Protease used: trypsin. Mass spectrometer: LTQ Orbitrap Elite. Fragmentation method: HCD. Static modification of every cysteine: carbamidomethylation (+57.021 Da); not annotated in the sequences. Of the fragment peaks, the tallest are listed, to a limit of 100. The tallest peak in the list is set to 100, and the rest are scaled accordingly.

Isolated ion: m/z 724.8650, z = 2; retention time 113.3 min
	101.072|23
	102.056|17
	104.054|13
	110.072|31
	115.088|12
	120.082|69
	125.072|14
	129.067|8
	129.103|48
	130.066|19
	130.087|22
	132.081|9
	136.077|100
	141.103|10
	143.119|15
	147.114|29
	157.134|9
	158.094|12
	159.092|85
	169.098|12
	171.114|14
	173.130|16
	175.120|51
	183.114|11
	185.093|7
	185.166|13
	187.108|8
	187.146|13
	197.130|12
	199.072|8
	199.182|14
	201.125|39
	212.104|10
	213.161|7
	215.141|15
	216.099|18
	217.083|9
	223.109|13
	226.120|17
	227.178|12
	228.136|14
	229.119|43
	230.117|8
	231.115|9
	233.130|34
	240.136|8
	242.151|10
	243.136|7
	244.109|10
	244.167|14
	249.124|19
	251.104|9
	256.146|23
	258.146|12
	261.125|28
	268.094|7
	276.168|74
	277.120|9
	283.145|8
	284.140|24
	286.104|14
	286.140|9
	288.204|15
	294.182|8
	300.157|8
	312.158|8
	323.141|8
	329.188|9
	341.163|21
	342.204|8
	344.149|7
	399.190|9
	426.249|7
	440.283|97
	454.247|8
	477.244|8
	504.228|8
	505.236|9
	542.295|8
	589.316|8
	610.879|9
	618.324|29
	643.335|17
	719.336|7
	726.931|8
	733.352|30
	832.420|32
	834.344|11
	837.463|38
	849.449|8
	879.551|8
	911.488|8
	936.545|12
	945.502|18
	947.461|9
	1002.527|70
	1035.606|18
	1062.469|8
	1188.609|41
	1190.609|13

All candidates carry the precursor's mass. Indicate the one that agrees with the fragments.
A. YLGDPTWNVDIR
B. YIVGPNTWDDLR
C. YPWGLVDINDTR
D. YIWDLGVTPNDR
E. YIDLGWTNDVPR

YPWGLVDINDTR, choice C.

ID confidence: very high, 99%
Interpreted peaks: 136.08 (Y immonium), 159.09 (W immonium), 276.17 (y2), 1002.53 (y9), 175.12 (y1), 1188.61 (y10), 233.13 (a2), 832.42 (y7), 733.35 (y6), 618.32 (y5), 261.13 (b2), 341.16 (PWG internal), 945.50 (y8), 643.34 (y11++), 158.09 (y1-NH3), 505.24 (y4), 454.25 (PWGL internal), 504.23 (b4)